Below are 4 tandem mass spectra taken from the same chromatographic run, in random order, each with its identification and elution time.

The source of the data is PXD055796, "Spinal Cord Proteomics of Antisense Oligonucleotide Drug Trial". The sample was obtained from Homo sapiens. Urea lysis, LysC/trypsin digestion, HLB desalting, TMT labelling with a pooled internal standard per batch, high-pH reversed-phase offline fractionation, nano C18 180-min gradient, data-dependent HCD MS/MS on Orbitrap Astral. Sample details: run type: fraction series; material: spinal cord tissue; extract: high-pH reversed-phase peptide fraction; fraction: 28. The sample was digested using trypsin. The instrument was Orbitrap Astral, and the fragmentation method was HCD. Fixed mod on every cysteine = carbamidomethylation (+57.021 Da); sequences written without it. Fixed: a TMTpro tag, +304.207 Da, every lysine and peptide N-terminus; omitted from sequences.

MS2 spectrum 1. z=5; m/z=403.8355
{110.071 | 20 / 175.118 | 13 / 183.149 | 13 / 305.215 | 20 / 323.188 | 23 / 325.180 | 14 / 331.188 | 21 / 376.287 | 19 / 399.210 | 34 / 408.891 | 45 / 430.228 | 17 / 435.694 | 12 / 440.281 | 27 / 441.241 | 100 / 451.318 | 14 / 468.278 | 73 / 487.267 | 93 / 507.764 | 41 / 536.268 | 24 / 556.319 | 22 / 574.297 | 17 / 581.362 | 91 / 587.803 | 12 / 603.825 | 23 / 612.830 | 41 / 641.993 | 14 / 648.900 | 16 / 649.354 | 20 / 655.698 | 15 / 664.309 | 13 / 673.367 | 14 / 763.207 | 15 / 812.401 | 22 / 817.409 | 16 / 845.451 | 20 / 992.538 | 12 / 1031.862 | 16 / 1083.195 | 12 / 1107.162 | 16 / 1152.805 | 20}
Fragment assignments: 175.118: y1 +R, 399.210: y3 +SH, 536.268: y4 +H, 649.354: y5 +I, 325.180: y5(2+), 507.764: y8(2+) +HEV, 612.830: y10(2+) +PI, 408.891: y10(3+), 441.241: y11(3+) +P, 468.278: b1 +Y, 581.362: b2 +L, 430.228: y7-H2O(2+), 603.825: y10-H2O(2+), 440.281: a1, 574.297: PPIHE internal, 673.367: PPIHEV internal, 110.071: immonium H, 305.215: intact tag
Match: YLLPPIHEVIHSHR
P(correct): 99%
Close rivals: none found
Retention time: 5.6 min

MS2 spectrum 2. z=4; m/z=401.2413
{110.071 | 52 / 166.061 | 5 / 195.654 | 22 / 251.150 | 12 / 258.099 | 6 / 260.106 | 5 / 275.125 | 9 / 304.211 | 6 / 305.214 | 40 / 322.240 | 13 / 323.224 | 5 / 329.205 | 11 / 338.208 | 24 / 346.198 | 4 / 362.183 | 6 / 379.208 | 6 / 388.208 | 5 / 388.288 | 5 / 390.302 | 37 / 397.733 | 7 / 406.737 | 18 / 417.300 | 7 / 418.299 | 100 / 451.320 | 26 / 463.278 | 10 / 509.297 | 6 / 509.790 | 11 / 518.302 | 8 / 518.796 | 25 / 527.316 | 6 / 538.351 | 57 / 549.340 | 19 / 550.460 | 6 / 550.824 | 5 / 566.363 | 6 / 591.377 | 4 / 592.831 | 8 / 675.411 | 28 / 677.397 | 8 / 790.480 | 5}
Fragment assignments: 451.320: y1 +K, 538.351: y2 +S, 675.411: y3 +H, 338.208: y3(2+), 406.737: y4(2+) +H, 463.278: y5(2+) +L, 527.316: y6(2+) +Q, 592.831: y7(2+) +M, 418.299: b1 +I, 549.340: b2 +M, 677.397: b3 +Q, 790.480: b4 +L, 329.205: y3-H2O(2+), 397.733: y4-H2O(2+), 518.302: y6-H2O(2+), 518.796: y6-NH3(2+), 390.302: a1, 251.150: LH internal, 260.106: MQ internal, 275.125: HH internal, 379.208: QLH internal, 388.208: LHH internal, 110.071: immonium H, 305.214: intact tag
Match: IMQLHHSK
P(correct): 99%
Close rivals: none found
Retention time: 1.9 min

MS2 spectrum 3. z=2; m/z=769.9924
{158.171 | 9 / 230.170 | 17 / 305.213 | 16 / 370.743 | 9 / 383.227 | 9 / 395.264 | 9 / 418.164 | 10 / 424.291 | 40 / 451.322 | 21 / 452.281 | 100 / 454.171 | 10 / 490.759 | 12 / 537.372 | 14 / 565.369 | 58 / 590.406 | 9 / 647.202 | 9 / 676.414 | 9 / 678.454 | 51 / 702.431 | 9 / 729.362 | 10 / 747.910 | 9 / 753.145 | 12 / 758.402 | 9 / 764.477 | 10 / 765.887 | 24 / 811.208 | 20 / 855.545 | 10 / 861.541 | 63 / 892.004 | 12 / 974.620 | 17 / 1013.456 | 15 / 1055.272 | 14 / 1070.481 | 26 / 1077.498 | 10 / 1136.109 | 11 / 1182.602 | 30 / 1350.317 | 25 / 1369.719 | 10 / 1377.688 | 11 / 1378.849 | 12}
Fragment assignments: 451.322: y1 +K, 861.541: y5, 974.620: y6 +I, 452.281: b1 +F, 565.369: b2 +I, 678.454: b3 +I, 424.291: a1, 537.372: a2, 305.213: intact tag
Match: FIIPN(deam)VVK
P(correct): 85%
Close rivals: something unlisted (15%)
Retention time: 12.8 min

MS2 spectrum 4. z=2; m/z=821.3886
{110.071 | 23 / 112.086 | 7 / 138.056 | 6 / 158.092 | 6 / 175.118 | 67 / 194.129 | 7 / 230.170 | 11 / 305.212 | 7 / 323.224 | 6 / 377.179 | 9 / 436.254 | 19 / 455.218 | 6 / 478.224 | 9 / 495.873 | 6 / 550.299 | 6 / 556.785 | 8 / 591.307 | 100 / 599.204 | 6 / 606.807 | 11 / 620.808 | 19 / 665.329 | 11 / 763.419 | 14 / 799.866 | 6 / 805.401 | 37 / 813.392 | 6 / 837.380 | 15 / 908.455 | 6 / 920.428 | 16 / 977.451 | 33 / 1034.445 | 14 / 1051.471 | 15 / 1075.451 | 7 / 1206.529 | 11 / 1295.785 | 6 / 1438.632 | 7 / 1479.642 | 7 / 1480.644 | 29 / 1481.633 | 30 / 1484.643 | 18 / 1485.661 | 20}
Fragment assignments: 175.118: y1 +R, 377.179: y3 +SD, 478.224: y4 +T, 591.307: y5 +L, 805.401: y7 +VD, 920.428: y8 +D, 977.451: y9 +G, 1206.529: y11 +NN(deam), 436.254: b1 +M, 550.299: b2 +N, 665.329: b3 +N(deam), 837.380: b5 +GD, 1051.471: b7 +VD, 158.092: y1-NH3, 1075.451: y10-NH3, 1034.445: b7-NH3, 112.086: immonium R-NH3, 305.212: intact tag
Match: MNN(deam)GDVDLTSDR
P(correct): 99%
Close rivals: none found
Retention time: 3.6 min